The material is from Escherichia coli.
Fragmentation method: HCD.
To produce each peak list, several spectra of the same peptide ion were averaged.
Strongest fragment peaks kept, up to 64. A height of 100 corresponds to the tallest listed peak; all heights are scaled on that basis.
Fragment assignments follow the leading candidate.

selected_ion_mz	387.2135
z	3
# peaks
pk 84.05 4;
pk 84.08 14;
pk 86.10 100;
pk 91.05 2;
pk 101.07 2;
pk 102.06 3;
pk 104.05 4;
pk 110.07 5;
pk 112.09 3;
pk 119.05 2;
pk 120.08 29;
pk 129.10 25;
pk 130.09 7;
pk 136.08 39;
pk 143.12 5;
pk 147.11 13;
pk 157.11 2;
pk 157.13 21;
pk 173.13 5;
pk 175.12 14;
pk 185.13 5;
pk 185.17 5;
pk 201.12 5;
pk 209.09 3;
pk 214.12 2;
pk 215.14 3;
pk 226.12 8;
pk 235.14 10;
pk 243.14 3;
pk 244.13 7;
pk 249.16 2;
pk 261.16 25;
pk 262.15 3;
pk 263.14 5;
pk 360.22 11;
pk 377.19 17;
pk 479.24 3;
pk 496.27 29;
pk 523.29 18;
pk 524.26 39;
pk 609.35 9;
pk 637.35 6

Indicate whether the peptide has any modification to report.
No modifications to list.

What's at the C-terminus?
Lysine, written K.

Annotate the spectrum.
y1 +K at 147.11; y2 +N at 261.16; y3 +V at 360.22; y4 +Y at 523.29; b3 +RYG at 377.19; b4 +F at 524.26; b5 +I at 637.35; y1-H2O at 129.10; y1-NH3 at 130.09; y2-H2O at 243.14; y2-NH3 at 244.13; a4 at 496.27; a5 at 609.35; internal-VN at 214.12; internal-YV-CO at 235.14; internal-YV at 263.14; imm. K-NH3 at 84.08; imm. L/I at 86.10; imm. R-NH3 at 112.09; imm. F at 120.08; imm. Y at 136.08; y2 iso1 at 262.15

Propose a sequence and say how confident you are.
RYGFIYVNK 99%

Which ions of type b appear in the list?
b3, b4 and b5.

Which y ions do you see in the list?
y1, y2, y3 and y4.